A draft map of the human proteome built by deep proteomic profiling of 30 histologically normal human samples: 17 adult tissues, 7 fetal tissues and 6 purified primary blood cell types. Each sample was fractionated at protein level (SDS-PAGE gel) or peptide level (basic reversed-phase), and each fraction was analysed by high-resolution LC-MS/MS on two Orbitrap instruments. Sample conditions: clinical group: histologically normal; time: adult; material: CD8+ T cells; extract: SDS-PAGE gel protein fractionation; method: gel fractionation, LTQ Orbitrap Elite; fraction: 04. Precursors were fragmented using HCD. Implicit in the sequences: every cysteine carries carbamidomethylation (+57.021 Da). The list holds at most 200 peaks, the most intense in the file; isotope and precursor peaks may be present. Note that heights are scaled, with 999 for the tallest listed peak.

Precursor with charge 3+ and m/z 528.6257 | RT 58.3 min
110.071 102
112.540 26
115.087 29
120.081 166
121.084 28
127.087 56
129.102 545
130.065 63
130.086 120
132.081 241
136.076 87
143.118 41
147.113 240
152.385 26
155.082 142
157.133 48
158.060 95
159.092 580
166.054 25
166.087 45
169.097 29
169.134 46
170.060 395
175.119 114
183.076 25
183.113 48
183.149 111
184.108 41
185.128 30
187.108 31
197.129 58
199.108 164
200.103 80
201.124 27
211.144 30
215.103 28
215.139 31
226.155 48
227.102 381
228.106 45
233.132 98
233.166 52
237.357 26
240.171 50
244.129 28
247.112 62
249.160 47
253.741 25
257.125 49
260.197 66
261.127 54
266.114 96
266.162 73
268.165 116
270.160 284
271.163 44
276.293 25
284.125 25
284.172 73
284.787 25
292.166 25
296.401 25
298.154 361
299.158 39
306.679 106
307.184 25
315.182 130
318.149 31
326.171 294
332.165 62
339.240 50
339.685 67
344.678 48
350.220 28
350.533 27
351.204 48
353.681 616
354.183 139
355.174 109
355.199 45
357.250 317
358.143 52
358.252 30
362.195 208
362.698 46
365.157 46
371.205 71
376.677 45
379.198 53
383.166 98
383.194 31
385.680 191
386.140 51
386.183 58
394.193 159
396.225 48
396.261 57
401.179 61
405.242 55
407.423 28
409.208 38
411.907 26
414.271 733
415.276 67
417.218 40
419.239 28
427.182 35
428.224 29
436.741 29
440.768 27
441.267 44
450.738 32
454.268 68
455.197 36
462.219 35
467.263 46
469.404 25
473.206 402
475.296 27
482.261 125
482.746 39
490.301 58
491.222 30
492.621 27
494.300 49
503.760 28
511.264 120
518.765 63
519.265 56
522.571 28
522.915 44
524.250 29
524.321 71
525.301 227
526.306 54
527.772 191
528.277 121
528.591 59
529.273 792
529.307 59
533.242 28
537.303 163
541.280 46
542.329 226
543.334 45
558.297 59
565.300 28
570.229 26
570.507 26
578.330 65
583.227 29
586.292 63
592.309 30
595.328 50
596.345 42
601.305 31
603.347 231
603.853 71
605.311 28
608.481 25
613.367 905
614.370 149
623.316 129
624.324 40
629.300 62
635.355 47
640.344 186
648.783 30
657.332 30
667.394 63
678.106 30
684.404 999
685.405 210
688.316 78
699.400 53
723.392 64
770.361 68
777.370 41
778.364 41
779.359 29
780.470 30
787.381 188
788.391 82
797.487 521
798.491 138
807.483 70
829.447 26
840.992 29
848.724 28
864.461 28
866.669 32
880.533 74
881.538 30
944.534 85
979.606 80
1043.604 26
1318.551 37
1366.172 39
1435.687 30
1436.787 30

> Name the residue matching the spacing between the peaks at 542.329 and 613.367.
The spacing of 71.038 matches alanine (A), whose residue mass is 71.037.

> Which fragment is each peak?
int(GP-CO) 127.087 | y1-H2O 129.102 | y1-NH3 130.086 | y1 147.113 | int(GP) 155.082 | int(IA-CO) 157.133 | W immonium 159.092 | int(PL-CO) 183.149 | int(IA) 185.128 | int(PE-CO) 199.108 | int(AQ) 200.103 | int(PL) 211.144 | int(KP) 226.155 | int(PE) 227.102 | int(PE) isotope 228.106 | int(M[Oxidation]I-CO) 233.132 | int(VM[Oxidation]) 247.112 | int(AQG) 257.125 | y2 260.197 | int(M[Oxidation]I) 261.127 | int(GPL) 268.165 | b2-NH3 298.154 | b2-NH3 isotope 299.158 | b2 315.182 | int(PEV) 326.171 | int(M[Oxidation]IA) 332.165 | y3-H2O 339.240 | int(KPE) 355.199 | y3 357.250 | y3 isotope 358.252 | b6-NH3++ 385.680 | b6-NH3++ isotope 386.183 | b6++ 394.193 | int(QGPL) 396.225 | y4-H2O 396.261 | y4 414.271 | y4 isotope 415.276 | b7++ 450.738 | int(KPEV) 454.268 | int(PEVM[Oxidation]) 473.206 | b4-NH3 524.250 | y5-NH3 525.301 | y5-NH3 isotope 526.306 | b4 541.280 | y5 542.329 | y5 isotope 543.334 | int(PEVM[Oxidation]I) 586.292 | y6-NH3 596.345 | b11-H2O++ 605.311 | y6 613.367 | y6 isotope 614.370 | b5-NH3 623.316 | b5-NH3 isotope 624.324 | b5 640.344 | y13-CH4SO++ 667.394 | y7 684.404 | y7 isotope 685.405 | y13++ 699.400 | b6-NH3 770.361 | b6 787.381 | b6 isotope 788.391 | y8 797.487 | y8 isotope 798.491

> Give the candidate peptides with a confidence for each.
WKPEVM[Oxidation]IAAQGPLK - confident